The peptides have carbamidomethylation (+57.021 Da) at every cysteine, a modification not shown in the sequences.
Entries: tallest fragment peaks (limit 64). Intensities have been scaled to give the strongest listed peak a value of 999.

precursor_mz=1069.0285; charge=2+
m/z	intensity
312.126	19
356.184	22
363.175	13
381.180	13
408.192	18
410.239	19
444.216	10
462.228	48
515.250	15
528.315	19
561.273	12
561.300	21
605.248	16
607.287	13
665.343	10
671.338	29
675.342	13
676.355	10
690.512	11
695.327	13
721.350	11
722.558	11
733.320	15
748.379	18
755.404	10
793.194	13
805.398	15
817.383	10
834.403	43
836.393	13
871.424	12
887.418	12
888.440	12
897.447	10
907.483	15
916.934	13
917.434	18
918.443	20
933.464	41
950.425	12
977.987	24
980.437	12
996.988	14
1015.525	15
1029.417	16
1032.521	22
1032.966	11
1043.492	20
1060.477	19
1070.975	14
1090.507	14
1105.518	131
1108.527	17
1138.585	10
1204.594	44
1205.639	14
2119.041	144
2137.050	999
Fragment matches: y4 at 462.228 | y5 +V at 561.300 | y6 +N at 675.342 | y8 +NQ at 917.434 | y10 +ST at 1105.518 | y11 +V at 1204.594 | b7 at 671.338 | b8 +Y at 834.403 | b9 +V at 933.464 | b10 +V at 1032.521 | y4-H2O at 444.216 | b8-NH3 at 817.383 | b10-NH3 at 1015.525 | parent at 2137.050 | y8 isotope at 918.443
Top hit: LANGSIDYVVSTNQNVASRE, 90%
Molecular formula: C89H145N27O34 | Monoisotopic mass: 2136.0447 Da | Mass error: -1.1 ppm | Share of listed intensity explained: 66% | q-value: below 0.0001 | Residues whose order the peaks leave open: L1-D7, S11-T12, N13-Q14, A17-E20

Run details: This sample is of Caulobacter vibrioides NA1000 origin. Sample conditions: strain: NA1000; medium: PYE. Digestion of the proteins employed trypsin. The instrument used was timsTOF Pro.